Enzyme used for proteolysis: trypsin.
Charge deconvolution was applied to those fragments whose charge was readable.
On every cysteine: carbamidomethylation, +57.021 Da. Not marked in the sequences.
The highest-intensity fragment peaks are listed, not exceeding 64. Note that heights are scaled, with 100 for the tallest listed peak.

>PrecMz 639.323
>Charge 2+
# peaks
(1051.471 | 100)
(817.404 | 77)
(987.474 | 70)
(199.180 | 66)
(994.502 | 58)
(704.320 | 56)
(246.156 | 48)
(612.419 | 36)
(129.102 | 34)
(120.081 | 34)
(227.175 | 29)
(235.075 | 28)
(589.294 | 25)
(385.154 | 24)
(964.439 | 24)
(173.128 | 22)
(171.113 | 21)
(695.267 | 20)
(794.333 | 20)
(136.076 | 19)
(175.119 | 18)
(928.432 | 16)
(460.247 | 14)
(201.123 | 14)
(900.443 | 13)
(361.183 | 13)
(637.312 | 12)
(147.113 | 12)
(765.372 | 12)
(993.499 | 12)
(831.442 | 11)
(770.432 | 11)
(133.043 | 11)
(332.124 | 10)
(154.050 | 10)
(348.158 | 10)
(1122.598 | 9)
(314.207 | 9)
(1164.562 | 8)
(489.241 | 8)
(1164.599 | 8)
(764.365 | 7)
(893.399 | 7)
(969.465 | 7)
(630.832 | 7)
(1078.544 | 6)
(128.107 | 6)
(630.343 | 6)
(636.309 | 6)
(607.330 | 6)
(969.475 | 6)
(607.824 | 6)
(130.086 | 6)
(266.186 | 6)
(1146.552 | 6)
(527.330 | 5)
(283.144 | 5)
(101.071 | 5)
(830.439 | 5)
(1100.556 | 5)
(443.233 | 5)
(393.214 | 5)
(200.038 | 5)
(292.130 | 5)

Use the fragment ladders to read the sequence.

The precursor m/z of 639.323 at charge 2+ translates to a neutral mass of 1276.631 Da.

y series (read from the C-terminus; start 19.018, water plus a proton):
y1 175.119: +156.101 = R
y2 246.156: +71.037 = A
y3 361.183: +115.027 = D
y4 460.247: +99.064 = V
y5 589.294: +129.047 = E
y6 704.320: +115.026 = D
y7 817.404: +113.084 = L/I
y8 964.439: +147.035 = M(+15.99)
y9 1051.471: +87.032 = S
y10 1164.562: +113.091 = L/I
Subtracting the last y ion from MH+: 113.08 = L/I

b ladder (N-terminus first), start = proton (1.007):
b2 227.175: +226.168 = tentatively L/I + L/I
b3 314.207: +87.032 = S

Answer: the peptide is LLSM[Oxidation]LDEVDAR, with calculated mass 1276.633 Da. The mass differences alone cannot distinguish L from I.

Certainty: 99%
Assigned peaks: 1051.47: y9+, 817.40: y7+, 987.47: y9-CH4SO+, 199.18: a2+, 704.32: y6+, 246.16: y2+, 227.18: b2+, 235.08: internal SM[Oxidation], 589.29: y5+, 964.44: y8+, 173.13: internal LS-CO, 175.12: y1+, 460.25: y4+, 201.12: internal LS, 900.44: y8-CH4SO+, 361.18: y3+, 348.16: internal LSM[Oxidation], 314.21: b3+, 1164.56: y10+, 1146.55: y10-H2O+, 1100.56: y10-CH4SO+, 443.23: b4-H2O+